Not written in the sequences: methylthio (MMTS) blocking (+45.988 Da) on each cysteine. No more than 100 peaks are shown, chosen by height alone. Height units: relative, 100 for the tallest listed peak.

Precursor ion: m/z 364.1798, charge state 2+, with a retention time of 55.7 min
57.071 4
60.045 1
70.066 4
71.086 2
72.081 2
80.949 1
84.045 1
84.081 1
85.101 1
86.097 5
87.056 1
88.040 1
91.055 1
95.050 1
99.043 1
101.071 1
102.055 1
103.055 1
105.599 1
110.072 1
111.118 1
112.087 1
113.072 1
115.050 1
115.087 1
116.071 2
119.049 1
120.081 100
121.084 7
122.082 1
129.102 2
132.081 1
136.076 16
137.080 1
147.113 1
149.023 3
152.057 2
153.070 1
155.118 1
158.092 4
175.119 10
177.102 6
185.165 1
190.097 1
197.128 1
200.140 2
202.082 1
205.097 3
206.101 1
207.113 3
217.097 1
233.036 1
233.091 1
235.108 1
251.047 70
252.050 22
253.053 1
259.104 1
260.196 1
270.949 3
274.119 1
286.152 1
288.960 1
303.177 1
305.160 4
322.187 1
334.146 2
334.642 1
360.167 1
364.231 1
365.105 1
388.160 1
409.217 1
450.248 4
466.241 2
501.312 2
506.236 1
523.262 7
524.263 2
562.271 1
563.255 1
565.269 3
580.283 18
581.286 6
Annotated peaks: y1 +R 175.119; y2 +F 322.187; y3 +S 409.217; y4 +G 466.241; y5 +G 523.262; y6 +G 580.283; b2 +FG 205.097; y1-NH3 158.092; y2-NH3 305.160; y5-NH3 506.236; y6-H2O 562.271; y6-NH3 563.255; b5-H2O 388.160; a2 177.102; internal GG-CO 87.056; internal GG 115.050; internal GGS 202.082; internal SF-CO 207.113; internal SF-H2O 217.097; internal SF 235.108; internal GGGS 259.104; imm S 60.045; imm R-NH3 112.087; imm F 120.081; imm F 13C 121.084; b2 13C 206.101; y5 13C 524.263; y6 13C 581.286
Leading candidate: FGGGSFR [very high]
Modifications: none
Elemental formula: C33H46N10O9
Calculated mass: 726.3449 Da
Mass error: +0.2 ppm
Share of listed intensity explained: 51%
Bond coverage: 6 of 6
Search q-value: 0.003
Termini: one end was not made by the enzyme
Order not fixed by the main ion series: none

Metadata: The sample originates from Homo sapiens. The peptides come from proteins digested with trypsin. Run on Q Exactive, fragmented with HCD.